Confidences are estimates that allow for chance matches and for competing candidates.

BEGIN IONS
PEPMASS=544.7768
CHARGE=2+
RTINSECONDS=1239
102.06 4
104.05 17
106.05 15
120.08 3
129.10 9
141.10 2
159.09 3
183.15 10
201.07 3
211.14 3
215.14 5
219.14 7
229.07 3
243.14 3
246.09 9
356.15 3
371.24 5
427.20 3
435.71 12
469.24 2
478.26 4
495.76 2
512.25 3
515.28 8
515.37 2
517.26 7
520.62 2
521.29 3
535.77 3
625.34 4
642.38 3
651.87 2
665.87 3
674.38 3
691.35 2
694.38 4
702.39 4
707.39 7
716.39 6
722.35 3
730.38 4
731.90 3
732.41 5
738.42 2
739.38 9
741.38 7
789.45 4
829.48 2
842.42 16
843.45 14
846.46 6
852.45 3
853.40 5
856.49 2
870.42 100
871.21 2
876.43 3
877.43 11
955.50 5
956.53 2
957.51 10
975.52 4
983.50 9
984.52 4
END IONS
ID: MNLRPEEIS
Certainty: 0.99
PTMs: none
Share of listed intensity explained: 58%
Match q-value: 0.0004
Protein match: ATP synthase subunit alpha (atpA, A0A6N7IV09)
Position in protein: 1-9
Precursor neutral mass: 1087.539 Da
Marked peaks: 102.06 [Imm-E], 104.05 [Imm-M], 106.05 [y1], 215.14 [EI-CO internal], 219.14 [y2], 229.07 [b2-NH3], 243.14 [EI internal], 246.09 [b2], 356.15 [PEE internal], 427.20 [b7-NH3^2], 435.71 [b7^2], 512.25 [RPEE internal], 515.28 [b4], 535.77 [parent-H2O^2], 730.38 [y6], 741.38 [b6], 842.42 [a7], 853.40 [b7-NH3], 870.42 [b7], 955.50 [a8], 957.51 [y8], 983.50 [b8]

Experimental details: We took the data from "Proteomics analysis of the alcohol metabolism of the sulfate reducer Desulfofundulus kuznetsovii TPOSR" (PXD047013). The biological source of the sample is Desulfofundulus sp. TPOSR. The sample: strain: TPOSR (DSM 110707); genome: GCF_011393055.1; material: cells; time: mid-exponential phase. The proteins underwent trypsin digestion. Note that the data were acquired on Orbitrap Exploris 480 with HCD fragmentation.